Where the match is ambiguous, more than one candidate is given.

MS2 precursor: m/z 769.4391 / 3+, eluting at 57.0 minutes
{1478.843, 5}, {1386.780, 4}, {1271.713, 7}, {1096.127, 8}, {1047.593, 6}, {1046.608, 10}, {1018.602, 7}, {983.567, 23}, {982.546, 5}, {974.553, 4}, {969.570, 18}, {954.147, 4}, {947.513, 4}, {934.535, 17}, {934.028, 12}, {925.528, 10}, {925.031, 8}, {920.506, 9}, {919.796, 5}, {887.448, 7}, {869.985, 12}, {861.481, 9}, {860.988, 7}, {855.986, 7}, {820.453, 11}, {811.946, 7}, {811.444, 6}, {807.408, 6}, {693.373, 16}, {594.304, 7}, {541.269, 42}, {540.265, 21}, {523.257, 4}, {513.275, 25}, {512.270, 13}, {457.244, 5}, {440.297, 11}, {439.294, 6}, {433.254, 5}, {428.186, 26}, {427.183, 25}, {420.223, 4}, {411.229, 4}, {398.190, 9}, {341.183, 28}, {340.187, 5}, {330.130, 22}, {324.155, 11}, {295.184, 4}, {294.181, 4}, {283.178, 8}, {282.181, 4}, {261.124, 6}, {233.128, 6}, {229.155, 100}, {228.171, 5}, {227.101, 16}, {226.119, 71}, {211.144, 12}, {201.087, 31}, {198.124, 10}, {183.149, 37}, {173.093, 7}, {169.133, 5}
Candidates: {"KVPYPVHVPVDRPVPVSVPQP": "90%"}
PTMs: none
Calculated mass: 2305.2947 Da
Intensity explained: 35%
Protein: Uncharacterized protein (HERILL_LOCUS8358, A0A7R8URQ8)
Measured neutral mass: 2305.295 Da
Stretches of unproven order: K1-V2, P3-P5, P9-S17, P19-Q20
Interpreted peaks: 226.12 -> y2-H2O | 341.18 -> y3 | 983.57 -> b18^2 | 934.54 -> b17^2+i | 227.10 -> y2-NH3 | 693.37 -> internal PYPVHV | 934.03 -> b17^2 | 211.14 -> b2-NH3 | 324.16 -> y3-NH3 | 925.53 -> b17-NH3^2 | 861.48 -> y16^2 | 1096.13 -> b20^2 | 925.03 -> b17-H2O^2 | 811.95 -> y15^2 | 1271.71 -> y12-H2O | 594.30 -> internal PYPVH | 433.25 -> internal PVHV | 982.55 -> y18-H2O^2 | 457.24 -> internal VPYP | 228.17 -> b2 | 1386.78 -> y13 | 294.18 -> internal PVP | 411.23 -> b7^2 | 974.55 -> b18-H2O^2

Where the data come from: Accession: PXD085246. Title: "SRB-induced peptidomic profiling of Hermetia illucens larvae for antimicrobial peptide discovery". The material is from Hermetia illucens. The study looks for antimicrobial peptides that black soldier fly larvae make when challenged with the sulfate-reducing bacterium Desulfovibrio vulgaris. Fifth-instar larvae injected with D. vulgaris were compared with untreated control larvae by peptidomics, and upregulated peptides were screened as antimicrobial candidates. Conditions of this sample: material: whole larvae; time: fifth-instar larvae, 24 h after challenge; treatment: untreated control; extract: 8 M urea lysate, ultrafiltration filtrate (peptides). The peptides were analyzed without enzymatic digestion. Data were collected with HCD fragmentation on Q Exactive HF-X.